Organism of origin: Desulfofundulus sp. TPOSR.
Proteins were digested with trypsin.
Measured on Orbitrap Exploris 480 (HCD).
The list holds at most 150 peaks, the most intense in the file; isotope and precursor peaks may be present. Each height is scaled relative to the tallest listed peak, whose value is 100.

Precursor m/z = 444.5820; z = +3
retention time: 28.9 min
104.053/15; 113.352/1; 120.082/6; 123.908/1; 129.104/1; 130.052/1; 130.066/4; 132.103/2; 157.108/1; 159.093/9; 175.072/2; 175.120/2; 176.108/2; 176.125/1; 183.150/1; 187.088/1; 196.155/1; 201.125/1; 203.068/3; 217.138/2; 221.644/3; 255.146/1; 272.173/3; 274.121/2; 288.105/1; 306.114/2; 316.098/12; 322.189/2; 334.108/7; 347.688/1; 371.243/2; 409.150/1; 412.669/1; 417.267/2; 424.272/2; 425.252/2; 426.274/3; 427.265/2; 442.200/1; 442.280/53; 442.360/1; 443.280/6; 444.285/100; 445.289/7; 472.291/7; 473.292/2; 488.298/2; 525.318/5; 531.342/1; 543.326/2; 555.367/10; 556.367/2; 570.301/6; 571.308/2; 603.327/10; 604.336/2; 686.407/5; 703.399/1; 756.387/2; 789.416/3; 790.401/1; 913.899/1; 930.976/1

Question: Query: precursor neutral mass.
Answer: 1330.724 Da [(m/z − 1.00728) × 3].

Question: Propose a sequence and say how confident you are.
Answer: RFLADWATVPR [firm]

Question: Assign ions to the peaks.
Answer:
  175.120 y(1)
  272.173 y(2)
  371.243 y(3)
  472.291 y(4)
  543.326 y(5)
  417.267 b(3)
  488.298 b(4)
  603.327 b(5)
  789.416 b(6)
  157.108 y(1)-H2O
  255.146 y(2)-NH3
  525.318 y(5)-H2O
  570.301 b(10)-H2O++
  120.082 imm(F)
  159.093 imm(W)
  473.292 y(4) isotope
  604.336 b(5) isotope

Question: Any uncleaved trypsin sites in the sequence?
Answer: 1 altogether: after R1.

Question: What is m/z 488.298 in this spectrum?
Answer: The ion at m/z 488.298 is b(4), corresponding to the first 4 residues (RFLA), charge 1+.

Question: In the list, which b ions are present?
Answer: b3, b4, b5 and b6.